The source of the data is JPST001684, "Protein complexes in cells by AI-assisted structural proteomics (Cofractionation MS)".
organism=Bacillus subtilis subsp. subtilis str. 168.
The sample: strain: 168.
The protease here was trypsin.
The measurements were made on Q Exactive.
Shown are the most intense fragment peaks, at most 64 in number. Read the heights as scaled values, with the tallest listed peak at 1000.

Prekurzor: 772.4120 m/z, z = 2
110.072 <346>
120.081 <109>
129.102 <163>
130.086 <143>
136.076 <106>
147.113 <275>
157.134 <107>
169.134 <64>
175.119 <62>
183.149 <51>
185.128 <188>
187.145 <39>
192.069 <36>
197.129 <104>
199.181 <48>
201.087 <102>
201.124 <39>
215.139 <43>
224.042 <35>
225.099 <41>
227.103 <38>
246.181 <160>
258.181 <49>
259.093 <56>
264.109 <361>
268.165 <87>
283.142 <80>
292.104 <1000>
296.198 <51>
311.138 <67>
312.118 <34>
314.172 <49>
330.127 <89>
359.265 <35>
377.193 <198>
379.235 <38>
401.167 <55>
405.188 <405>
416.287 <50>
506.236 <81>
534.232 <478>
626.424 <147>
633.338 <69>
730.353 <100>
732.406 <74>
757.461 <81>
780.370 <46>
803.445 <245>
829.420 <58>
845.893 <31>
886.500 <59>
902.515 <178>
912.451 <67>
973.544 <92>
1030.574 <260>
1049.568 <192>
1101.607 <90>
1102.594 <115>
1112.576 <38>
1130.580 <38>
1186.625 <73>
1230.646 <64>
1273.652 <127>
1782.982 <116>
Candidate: IAEEAGAVAVMALE[Methyl]R
ID confidence: 0.80
Neutral mass: 1542.809 Da
Peak identities: 175.119 = y1+ +R, 633.338 = y5+, 732.406 = y6+ +V, 803.445 = y7+ +A, 902.515 = y8+ +V, 973.544 = y9+ +A, 1030.574 = y10+ +G, 1101.607 = y11+ +A, 1230.646 = y12+ +E, 185.128 = b2+ +IA, 314.172 = b3+ +E, 157.134 = a2+